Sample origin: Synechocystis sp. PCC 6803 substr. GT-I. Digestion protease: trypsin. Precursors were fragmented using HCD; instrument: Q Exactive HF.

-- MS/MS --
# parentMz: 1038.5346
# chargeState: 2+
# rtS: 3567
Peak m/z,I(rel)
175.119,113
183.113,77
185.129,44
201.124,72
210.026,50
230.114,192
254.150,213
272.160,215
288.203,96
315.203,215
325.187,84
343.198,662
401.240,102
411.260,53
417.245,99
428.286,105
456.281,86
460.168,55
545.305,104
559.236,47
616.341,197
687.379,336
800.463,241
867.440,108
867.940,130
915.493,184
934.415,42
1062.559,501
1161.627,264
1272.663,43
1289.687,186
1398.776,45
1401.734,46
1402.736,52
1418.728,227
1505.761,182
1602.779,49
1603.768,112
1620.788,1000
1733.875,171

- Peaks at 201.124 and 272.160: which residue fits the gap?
  Here the gap is 71.036, a match for alanine (A) with its residue mass of 71.037.

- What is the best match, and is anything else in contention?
  ISAAIN(deam)SEQVFDIAAQEIR 0.99

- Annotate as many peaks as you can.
  175.12: y1 +R; 288.20: y2 +I; 417.25: y3 +E; 545.31: y4 +Q; 616.34: y5 +A; 687.38: y6 +A; 800.46: y7 +I; 915.49: y8 +D; 1062.56: y9 +F; 1161.63: y10 +V; 1289.69: y11 +Q; 1418.73: y12 +E; 1505.76: y13 +S; 1620.79: y14 +N(deam); 1733.88: y15 +I; 867.44: y15^2; 201.12: b2 +IS; 272.16: b3 +A; 343.20: b4 +A; 456.28: b5 +I; 1272.66: y11-NH3; 1602.78: y14-H2O; 1603.77: y14-NH3; 183.11: b2-H2O; 254.15: b3-H2O; 325.19: b4-H2O; 315.20: a4; 428.29: a5; 185.13: int. AI; 230.11: int. SAA; 460.17: int. N(deam)SEQ; 867.94: y15^2 13C

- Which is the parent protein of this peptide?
  Putative methyl-accepting chemotaxis protein sll0041 (sll0041, Q55445), residues 504 to 522.